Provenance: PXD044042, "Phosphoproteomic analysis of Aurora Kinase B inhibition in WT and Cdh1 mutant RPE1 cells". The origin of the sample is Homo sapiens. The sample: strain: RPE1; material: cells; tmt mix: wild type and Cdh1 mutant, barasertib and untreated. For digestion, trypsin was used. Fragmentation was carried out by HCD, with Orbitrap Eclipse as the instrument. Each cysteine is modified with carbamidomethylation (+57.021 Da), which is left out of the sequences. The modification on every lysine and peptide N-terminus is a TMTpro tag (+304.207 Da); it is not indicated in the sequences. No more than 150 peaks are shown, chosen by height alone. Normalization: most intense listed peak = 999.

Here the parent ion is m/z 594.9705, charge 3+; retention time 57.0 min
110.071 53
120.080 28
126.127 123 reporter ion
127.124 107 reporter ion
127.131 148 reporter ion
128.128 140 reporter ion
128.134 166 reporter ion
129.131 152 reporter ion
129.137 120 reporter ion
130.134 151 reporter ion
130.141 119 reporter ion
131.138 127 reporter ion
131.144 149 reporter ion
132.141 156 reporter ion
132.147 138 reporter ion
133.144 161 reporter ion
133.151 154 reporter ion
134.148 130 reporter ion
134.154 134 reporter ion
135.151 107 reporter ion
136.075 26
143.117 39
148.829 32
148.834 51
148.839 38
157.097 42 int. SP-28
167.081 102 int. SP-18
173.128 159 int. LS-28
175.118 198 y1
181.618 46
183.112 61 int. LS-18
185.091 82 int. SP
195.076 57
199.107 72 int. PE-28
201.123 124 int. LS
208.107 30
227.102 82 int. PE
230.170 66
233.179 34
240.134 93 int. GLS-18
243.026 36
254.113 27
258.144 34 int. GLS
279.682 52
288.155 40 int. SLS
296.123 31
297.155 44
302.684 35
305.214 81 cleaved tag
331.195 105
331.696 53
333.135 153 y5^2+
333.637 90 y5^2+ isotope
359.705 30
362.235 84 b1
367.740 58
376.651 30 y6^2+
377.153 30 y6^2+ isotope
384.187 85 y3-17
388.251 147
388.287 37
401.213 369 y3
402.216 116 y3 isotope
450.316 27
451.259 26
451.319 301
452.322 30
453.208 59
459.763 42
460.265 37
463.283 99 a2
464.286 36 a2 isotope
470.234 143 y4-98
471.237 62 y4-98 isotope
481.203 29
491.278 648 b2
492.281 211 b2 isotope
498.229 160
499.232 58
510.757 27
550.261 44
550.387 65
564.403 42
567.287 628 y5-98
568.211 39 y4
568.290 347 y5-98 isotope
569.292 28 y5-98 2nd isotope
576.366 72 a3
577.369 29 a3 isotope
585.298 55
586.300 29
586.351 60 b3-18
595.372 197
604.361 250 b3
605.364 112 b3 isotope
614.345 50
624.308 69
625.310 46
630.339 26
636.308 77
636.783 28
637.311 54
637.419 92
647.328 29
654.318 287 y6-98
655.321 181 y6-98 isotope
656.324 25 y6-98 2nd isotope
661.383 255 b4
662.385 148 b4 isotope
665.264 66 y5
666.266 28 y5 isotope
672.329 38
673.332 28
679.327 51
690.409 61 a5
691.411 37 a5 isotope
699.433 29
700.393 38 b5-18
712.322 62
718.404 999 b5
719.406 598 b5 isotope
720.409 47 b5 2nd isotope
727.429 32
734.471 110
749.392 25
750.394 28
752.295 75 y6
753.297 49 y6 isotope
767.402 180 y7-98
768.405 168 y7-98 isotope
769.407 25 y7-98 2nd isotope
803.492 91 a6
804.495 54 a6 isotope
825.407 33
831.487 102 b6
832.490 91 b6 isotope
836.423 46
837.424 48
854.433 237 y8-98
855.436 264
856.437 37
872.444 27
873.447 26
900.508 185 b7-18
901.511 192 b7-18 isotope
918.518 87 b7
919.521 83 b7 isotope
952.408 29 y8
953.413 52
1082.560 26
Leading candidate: GEIGGLSLSPS[+79.9663]PER
Conf.: 99%
Could also be: none in contention
Chemical formula: C67[13C]7H125N18[15N]2O28P
Calculated mass: 1781.8885 Da
Mass error: +0.6 ppm
Explained intensity: 76%
Protein match: Scavenger receptor class F member 2 (SCARF2, Q96GP6)
Organism: Homo sapiens
Order not shown by the fragments: P12-E13